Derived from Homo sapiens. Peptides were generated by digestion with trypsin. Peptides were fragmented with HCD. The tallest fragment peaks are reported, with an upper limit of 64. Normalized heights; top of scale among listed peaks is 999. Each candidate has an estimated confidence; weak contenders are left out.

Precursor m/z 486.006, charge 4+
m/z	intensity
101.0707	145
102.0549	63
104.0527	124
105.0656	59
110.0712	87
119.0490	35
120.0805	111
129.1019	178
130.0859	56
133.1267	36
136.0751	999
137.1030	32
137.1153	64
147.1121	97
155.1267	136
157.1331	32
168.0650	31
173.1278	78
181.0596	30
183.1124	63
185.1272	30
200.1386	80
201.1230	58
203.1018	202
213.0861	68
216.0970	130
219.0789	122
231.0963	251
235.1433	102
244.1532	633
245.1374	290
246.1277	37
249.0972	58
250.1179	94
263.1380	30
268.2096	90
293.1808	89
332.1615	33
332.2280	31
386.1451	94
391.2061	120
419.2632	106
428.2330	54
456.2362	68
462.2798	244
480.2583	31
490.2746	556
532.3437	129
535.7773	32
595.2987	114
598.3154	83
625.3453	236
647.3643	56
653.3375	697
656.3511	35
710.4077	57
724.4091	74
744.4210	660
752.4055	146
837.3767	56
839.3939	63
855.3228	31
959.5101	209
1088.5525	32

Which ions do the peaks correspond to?
imm Q at 101.0707, imm E at 102.0549, imm F at 120.0805, y1-18 at 129.1019, y1-17 at 130.0859, imm Y at 136.0751, y1 at 147.1121, VT-28 internal at 173.1278, VT-18 internal at 183.1124, VT internal at 201.1230, TE-28 internal at 203.1018, PD internal at 213.0861, SQ internal at 216.0970, TE internal at 231.0963, VY-28 internal at 235.1433, VY internal at 263.1380, y3 at 332.2280, b3 at 391.2061, y4 at 419.2632, y8-17^2 at 428.2330, a4 at 462.2798, y9^2 at 480.2583, b4 at 490.2746, y5 at 532.3437, y10-18^2 at 535.7773, y11^2 at 595.2987, PDLSGK internal at 598.3154, a5 at 625.3453, y6 at 647.3643, b5 at 653.3375, a6 at 724.4091, y7 at 744.4210, b6 at 752.4055, y9 at 959.5101, y10 at 1088.5525

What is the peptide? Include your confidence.
RFSVYVTESQPDLSGKK
Confidence: very high, 99%

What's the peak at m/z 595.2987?
m/z 595.2987 corresponds to y11^2, i.e. the last 11 residues (TESQPDLSGKK), charge 2+.

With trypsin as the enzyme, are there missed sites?
Missed cleavage count: 2; located after R1 and K16.